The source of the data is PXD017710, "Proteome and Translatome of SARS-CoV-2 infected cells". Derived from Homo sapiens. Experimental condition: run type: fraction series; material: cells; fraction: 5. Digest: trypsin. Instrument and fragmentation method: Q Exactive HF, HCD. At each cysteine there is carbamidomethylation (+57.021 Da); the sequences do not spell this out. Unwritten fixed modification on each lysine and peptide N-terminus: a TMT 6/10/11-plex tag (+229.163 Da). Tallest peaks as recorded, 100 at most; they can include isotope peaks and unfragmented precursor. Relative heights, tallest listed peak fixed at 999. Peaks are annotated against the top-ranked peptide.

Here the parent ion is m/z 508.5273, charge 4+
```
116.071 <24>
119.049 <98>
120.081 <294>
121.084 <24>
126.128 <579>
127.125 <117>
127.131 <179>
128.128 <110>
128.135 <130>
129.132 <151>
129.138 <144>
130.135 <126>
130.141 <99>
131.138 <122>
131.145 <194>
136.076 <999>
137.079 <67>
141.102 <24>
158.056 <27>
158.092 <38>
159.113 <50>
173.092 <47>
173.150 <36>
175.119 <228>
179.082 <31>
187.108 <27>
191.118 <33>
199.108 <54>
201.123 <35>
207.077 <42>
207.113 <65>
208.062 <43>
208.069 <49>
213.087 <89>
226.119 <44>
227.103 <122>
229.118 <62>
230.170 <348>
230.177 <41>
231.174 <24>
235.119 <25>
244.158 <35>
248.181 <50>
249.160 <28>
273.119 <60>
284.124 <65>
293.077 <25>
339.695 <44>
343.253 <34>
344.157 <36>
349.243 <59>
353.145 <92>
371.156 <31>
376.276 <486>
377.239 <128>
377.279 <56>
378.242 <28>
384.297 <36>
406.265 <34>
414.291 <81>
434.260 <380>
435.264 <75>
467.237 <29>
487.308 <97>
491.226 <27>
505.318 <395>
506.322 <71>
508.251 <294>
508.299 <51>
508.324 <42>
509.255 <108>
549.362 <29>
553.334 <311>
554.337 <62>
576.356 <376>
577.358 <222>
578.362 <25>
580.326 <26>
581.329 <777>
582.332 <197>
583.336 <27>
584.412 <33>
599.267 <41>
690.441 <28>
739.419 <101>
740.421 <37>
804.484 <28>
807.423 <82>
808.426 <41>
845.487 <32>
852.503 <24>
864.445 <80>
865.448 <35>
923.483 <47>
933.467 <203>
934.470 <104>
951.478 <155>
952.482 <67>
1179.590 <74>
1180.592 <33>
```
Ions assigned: 376.276 (y1 +K); 505.318 (y2 +E); 576.356 (y3 +A); 739.419 (y4 +Y); 852.503 (y5 +L); 377.239 (b1 +F); 434.260 (b2 +G); 581.329 (b3 +F); 807.423 (b5 +PE); 864.445 (b6 +G); 951.478 (b7 +S); 1179.590 (b9 +VE); 487.308 (y2-H2O); 244.158 (y2-H2O++); 933.467 (b7-H2O); 349.243 (a1); 406.265 (a2); 553.334 (a3); 923.483 (a7); 159.113 (internal SV-CO); 187.108 (internal SV); 199.108 (internal PE-CO); 201.123 (internal VE-CO); 227.103 (internal PE); 229.118 (internal VE); 284.124 (internal PEG); 371.156 (internal PEGS); 599.267 (internal PEGSVE); 120.081 (imm F); 136.076 (imm Y); 230.170 (intact tag); 126.128 (tag reporter); 127.125 (tag reporter); 127.131 (tag reporter); 128.128 (tag reporter); 128.135 (tag reporter); 129.132 (tag reporter); 129.138 (tag reporter); 130.135 (tag reporter); 130.141 (tag reporter); 131.138 (tag reporter); 131.145 (tag reporter); 121.084 (imm F isotope); 137.079 (imm Y isotope); 231.174 (intact tag isotope); 377.279 (y1 isotope); 378.242 (b1 isotope); 435.264 (b2 isotope); 506.322 (y2 isotope); 554.337 (a3 isotope); 577.358 (y3 isotope); 578.362 (y3 2nd isotope); 582.332 (b3 isotope); 583.336 (b3 2nd isotope); 740.421 (y4 isotope); 808.426 (b5 isotope); 865.448 (b6 isotope); 934.470 (b7-H2O isotope); 952.482 (b7 isotope); 1180.592 (b9 isotope)
Possible peptides:
  FGFPEGSVELYAEK, probability 99%
Theoretical neutral mass: 2030.0766 Da
Intensity explained: 81%
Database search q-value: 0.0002
Protein match: Small ribosomal subunit protein uS3 (RPS3, P23396)
Position in protein: 77-90
Residues the ladder does not order: P4-E5, V8-E9